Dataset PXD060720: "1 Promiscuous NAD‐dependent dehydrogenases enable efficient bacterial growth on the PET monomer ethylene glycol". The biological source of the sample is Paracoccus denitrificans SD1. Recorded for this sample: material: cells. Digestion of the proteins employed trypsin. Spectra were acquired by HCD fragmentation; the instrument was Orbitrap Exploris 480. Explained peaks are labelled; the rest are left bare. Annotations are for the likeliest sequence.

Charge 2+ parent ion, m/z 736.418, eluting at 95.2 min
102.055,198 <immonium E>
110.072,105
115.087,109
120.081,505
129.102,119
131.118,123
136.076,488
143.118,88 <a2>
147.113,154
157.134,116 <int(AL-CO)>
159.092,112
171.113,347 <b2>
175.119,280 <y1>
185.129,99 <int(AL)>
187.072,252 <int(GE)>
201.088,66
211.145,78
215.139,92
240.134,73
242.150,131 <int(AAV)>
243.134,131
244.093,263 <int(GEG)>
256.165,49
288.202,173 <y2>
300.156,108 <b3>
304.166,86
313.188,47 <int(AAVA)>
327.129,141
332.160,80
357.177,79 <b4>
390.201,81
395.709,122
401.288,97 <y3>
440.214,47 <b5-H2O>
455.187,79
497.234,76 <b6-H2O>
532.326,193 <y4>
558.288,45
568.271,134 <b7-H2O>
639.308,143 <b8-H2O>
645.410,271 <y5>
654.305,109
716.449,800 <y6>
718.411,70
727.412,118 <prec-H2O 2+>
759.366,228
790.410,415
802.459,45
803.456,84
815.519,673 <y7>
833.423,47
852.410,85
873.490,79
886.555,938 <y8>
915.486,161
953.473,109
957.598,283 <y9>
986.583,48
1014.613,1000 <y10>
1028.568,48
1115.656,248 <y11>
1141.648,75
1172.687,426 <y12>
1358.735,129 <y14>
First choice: LGEGTGAAVALMILR - firm
Elemental formula: C64H114N18O19S; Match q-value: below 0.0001; Protein: Nicotinate-nucleotide--dimethylbenzimidazole phosphoribosyltransferase (cobT, A1B2C3); Location: 286-300; Taxon: Paracoccus denitrificans; Measured neutral mass: 1470.821 Da; Residues the ladder does not order: none